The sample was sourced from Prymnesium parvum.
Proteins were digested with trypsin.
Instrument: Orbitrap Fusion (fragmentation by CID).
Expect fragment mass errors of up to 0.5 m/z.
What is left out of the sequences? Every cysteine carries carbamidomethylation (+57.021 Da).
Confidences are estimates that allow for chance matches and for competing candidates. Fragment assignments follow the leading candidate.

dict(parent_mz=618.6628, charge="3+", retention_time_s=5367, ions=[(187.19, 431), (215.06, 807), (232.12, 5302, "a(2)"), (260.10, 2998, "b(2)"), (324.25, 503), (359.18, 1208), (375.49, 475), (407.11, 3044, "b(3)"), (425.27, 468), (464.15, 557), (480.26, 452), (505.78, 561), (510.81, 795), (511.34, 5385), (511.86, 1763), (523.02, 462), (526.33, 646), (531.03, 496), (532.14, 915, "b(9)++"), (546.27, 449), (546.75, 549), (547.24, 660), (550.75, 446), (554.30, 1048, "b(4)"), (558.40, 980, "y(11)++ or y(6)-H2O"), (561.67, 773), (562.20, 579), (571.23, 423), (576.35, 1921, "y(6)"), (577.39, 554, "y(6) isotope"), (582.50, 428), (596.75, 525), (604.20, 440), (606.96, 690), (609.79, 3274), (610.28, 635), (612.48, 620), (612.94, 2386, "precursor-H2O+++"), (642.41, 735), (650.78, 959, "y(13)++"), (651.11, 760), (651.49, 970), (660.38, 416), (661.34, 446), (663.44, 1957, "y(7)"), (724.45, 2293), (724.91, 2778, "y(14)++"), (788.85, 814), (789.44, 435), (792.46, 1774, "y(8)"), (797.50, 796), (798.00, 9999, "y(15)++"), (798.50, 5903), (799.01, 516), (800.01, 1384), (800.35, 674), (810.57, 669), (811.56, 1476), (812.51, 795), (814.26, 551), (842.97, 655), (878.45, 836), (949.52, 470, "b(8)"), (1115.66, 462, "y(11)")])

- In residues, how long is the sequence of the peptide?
  Its length is 17 residues.

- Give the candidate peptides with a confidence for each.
  1. CVFFGKPLLESGTLGTK (confidence 0.99)

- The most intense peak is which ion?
  m/z 798.00 corresponds to y(15)++, i.e. the last 15 residues (FFGKPLLESGTLGTK), charge 2+.

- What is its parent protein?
  E1 ubiquitin-activating enzyme (AB1Y20_007179, A0AB34IWQ4), residues 586 to 602.

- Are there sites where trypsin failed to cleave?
  Zero missed sites.

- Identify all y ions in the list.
  y6, y7, y8, y11, y13, y14 and y15.